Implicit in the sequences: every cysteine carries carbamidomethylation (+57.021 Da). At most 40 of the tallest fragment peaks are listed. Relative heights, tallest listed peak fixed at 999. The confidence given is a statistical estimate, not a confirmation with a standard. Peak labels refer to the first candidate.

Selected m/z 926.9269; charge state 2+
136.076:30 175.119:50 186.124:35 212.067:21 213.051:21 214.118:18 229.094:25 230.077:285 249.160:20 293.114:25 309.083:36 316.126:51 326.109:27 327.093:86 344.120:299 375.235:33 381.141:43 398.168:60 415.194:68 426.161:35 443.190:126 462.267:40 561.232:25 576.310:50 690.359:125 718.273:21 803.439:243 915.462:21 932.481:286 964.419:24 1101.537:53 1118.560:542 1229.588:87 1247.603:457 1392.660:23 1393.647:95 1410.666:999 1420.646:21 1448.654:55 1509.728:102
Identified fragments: 175.119 -> y1 +R, 375.235 -> y3 +SI, 462.267 -> y4 +S, 576.310 -> y5 +N, 690.359 -> y6 +N, 803.439 -> y7 +L, 932.481 -> y8 +E, 1118.560 -> y9 +W, 1247.603 -> y10 +E, 1410.666 -> y11 +Y, 1509.728 -> y12 +V, 230.077 -> b2 +DN, 344.120 -> b3 +N, 443.190 -> b4 +V, 915.462 -> y8-NH3, 1101.537 -> y9-NH3, 1229.588 -> y10-H2O, 1392.660 -> y11-H2O, 1393.647 -> y11-NH3, 212.067 -> b2-H2O, 213.051 -> b2-NH3, 326.109 -> b3-H2O, 327.093 -> b3-NH3, 426.161 -> b4-NH3, 718.273 -> b6-NH3, 316.126 -> a3, 415.194 -> a4, 186.124 -> internal-NV-CO, 214.118 -> internal-NV, 229.094 -> internal-NN, 293.114 -> internal-YE, 136.076 -> Imm-Y
Match: DNNVYEWELNNSSIR
Reliability: almost certain, 99%
Modified residues: none
Formula: C79H117N23O29
Theoretical neutral mass: 1851.8388 Da
Intensity explained: 94%
Backbone bonds with an ion: 12 of 14
Source protein: WD repeat-containing protein 43 (LOC113505087, A0A7E5WTB8)
Protein positions: 126-140
Species: Trichoplusia ni
Precursor neutral mass: 1851.839 Da
Residues whose order the peaks leave open: D1-N2, S13-I14

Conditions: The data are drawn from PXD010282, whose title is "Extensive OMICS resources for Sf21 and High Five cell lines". The study's record names Spodoptera frugiperda and Trichoplusia ni. The peptides result from digestion with trypsin. Peaks come from MaxQuant's processed lists, in which most multiply charged fragments are given as 1+.